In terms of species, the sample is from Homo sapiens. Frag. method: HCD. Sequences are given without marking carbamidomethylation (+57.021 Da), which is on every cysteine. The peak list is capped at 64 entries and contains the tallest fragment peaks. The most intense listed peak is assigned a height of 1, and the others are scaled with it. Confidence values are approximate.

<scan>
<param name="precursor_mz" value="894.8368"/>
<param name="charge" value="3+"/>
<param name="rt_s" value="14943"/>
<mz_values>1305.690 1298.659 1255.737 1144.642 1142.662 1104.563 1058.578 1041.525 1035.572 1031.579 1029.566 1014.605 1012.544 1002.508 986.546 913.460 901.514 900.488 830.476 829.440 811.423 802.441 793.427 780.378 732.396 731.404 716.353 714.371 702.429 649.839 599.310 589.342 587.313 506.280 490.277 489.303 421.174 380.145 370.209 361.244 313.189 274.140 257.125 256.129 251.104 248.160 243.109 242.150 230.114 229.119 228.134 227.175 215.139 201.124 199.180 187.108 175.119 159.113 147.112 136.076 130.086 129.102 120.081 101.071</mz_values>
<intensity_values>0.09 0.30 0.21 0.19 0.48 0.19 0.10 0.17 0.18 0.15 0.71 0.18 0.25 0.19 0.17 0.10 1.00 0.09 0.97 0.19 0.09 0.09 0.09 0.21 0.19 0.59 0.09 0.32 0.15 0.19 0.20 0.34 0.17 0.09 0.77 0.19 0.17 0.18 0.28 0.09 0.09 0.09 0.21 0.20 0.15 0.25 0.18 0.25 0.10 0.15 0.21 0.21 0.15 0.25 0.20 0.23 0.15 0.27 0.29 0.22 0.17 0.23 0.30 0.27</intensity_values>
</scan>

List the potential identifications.
#1 SVSLNQTVTQLQQLLQAVNQQLTK	99%

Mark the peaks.
  147.112 y1
  248.160 y2
  361.244 y3
  489.303 y4
  731.404 y6
  830.476 y7
  901.514 y8
  1029.566 y9
  1142.662 y10
  1255.737 y11
  187.108 b2
  274.140 b3
  829.440 b8
  129.102 y1-H2O
  130.086 y1-NH3
  714.371 y6-NH3
  1012.544 y9-NH3
  506.280 y9-H2O++
  256.129 b3-H2O
  811.423 b8-H2O
  913.460 b9-NH3
  1041.525 b10-NH3
  159.113 a2
  199.180 internal-LL-CO
  201.124 internal-SL
  215.139 internal-LT
  227.175 internal-LL
  228.134 internal-LN
  230.114 internal-QT
  242.150 internal-QL
  243.109 internal-NQ
  257.125 internal-QQ
  313.189 internal-LQA
  370.209 internal-QLQ
  101.071 Imm-Q

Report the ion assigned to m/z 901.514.
Peak at m/z 901.514, assigned y8: the last 8 residues (AVNQQLTK), charge 1+.

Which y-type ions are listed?
y1, y2, y3, y4, y6, y7, y8, y9, y10 and y11.